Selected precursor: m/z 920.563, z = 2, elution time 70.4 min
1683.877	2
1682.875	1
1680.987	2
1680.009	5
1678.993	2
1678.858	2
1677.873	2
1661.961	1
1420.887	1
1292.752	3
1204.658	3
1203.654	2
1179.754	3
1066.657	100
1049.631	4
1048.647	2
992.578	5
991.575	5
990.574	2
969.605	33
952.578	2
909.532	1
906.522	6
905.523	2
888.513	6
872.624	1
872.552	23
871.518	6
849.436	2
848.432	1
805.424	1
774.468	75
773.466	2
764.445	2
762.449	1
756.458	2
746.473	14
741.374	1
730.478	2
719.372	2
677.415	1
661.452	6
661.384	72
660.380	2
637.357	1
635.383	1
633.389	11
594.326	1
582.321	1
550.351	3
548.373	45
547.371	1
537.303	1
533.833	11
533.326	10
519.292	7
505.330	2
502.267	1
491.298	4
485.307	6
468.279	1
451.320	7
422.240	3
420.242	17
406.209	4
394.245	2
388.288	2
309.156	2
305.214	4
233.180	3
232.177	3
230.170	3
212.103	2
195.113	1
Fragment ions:
y1	451.32
y2	548.37
y3	661.45
y5	872.55
y6	969.61
y6²⁺	485.31
y7	1066.66
y7²⁺	533.83
y10	1420.89
b1	420.24
b2	533.33
b3	661.38
b4	774.47
b5	871.52
b9	1292.75
y6-NH3	952.58
y7-NH3	1049.63
b4-H2O	756.46
a2	505.33
a3	633.39
a4	746.47
PP internal	195.11
PN internal	212.10
PPN internal	309.16
PPPN internal	406.21
PPNL internal	422.24
PPPNL internal	519.29
intact tag	305.21
Sequence: [TMTpro]-DLQIPPPNLPK[TMTpro]
ID confidence: confident, 99%
Modifications: a TMTpro tag on the N-terminus and a TMTpro tag on K11
Formula: C73[13C]14H144N16[15N]4O22
Monoisotopic mass: 1839.1115 Da
Explained intensity: 82%
Cleavages seen: 9 of 10
Protein match: Glycogen phosphorylase, brain form (Pygb, Q8CI94)
Protein's organism: Mus musculus
Neutral mass: 1839.111 Da
Peptide ends: one end was not made by the enzyme

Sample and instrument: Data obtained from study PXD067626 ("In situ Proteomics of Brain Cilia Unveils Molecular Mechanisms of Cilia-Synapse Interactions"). The sample material stems from Mus musculus. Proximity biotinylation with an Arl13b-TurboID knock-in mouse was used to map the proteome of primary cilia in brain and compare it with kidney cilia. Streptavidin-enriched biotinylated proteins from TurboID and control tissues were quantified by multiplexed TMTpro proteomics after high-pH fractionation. Recorded for this sample: extract: streptavidin-enriched biotinylated proteins; fraction: fraction 8. The digesting enzyme was trypsin. Fragmentation was carried out by HCD.